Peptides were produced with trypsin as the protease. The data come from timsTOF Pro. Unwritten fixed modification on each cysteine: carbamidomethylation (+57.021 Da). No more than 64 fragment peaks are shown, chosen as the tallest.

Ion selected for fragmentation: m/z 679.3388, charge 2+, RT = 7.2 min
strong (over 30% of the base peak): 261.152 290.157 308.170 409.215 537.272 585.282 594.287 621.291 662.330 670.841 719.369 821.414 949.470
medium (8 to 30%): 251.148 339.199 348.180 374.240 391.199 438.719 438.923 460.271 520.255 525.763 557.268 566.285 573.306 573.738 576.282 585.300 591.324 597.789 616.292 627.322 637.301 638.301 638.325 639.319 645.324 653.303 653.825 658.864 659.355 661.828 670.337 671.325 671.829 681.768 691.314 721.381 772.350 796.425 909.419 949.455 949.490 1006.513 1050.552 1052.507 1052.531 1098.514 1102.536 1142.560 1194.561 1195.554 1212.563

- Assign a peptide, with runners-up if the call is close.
  GLHTQTVSCLNK
Estimated confidence: 0.99
Also possible: none

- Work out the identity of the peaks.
  y10^2 594.287, y10-18^2 585.282, precursor-17^2 670.841, y2 261.152, b5 537.272, y5 621.291, b3 308.170, b3-18 290.157, y7 821.414, b7-18 719.369, y8 949.470, b4 409.215, int LH 251.148, b6 638.325, b5-17 520.255, y9^2 525.763, b11-17^2 597.789, precursor-18^2 670.337, b11-17 1194.561, y3 374.240, b4-18 391.199